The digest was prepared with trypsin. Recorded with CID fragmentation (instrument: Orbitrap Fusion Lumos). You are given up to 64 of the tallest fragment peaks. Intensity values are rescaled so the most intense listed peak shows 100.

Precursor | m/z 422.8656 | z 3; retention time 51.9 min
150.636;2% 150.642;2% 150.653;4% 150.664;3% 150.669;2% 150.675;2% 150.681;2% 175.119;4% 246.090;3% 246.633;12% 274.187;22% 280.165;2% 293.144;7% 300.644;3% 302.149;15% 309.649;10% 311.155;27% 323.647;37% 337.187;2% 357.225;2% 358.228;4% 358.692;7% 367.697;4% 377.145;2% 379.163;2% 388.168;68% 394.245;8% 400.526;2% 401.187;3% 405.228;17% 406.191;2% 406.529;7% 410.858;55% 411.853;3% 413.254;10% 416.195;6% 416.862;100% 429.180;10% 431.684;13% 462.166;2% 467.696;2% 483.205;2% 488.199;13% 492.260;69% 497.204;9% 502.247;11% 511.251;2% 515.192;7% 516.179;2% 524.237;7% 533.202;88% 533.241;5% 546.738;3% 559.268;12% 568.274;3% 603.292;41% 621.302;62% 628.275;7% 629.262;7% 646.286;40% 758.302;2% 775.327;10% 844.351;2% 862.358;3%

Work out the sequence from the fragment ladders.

In neutral form, the 3+ precursor at m/z 422.8656 has a mass of 1265.575 Da.

y series, C-terminal residue first, counted from water plus a proton (19.018):
y1 175.119: +156.101 = R
y2 274.187: +99.068 = V
y3 405.228: +131.041 = M
y4 492.260: +87.032 = S
y5 621.302: +129.042 = E
MH+ exceeds the last y ion by 645.28, corresponding to residues left unassigned

From a start of one proton (1.007), the b ions read from the N-terminal end:
b2 246.090: +245.083 = possibly M + N (order not shown)
b4 462.166: +216.076 = possibly D + T, or E + S (order not shown)
b5 533.202: +71.036 = A
b6 646.286: +113.084 = L/I
b7 775.327: +129.041 = E
b8 862.358: +87.031 = S
How far from the last b ion to MH+ minus water? 386.21 = residues left unassigned

What the steps support is [245.083][216.076]ALESMVR; they leave the rest open. Leu and Ile weigh the same, so both are written L.

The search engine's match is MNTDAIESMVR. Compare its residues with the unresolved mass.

MN accounts for the 245.083 gap (calc. 245.083).
TD accounts for the 216.076 gap (calc. 216.075).
The whole peptide comes to 1265.574 Da, against 1265.575 measured.

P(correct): 99%
Ion assignments: y1 = 175.12, y2 = 274.19, y3 = 405.23, y4 = 492.26, y4^2+ = 246.63, y5 = 621.30, y5^2+ = 311.16, y6^2+ = 367.70, y9^2+ = 511.25, y10^2+ = 568.27, b2 = 246.09, b4 = 462.17, b5 = 533.20, b6 = 646.29, b7 = 775.33, b8 = 862.36, y5-H2O = 603.29, y5-H2O^2+ = 302.15, y6-H2O^2+ = 358.69, y9-H2O^2+ = 502.25, y10-H2O^2+ = 559.27, b5-H2O = 515.19, b5-NH3 = 516.18, b6-H2O = 628.28, b6-NH3 = 629.26, b7-NH3 = 758.30, b8-H2O = 844.35, precursor-H2O^3+ = 416.86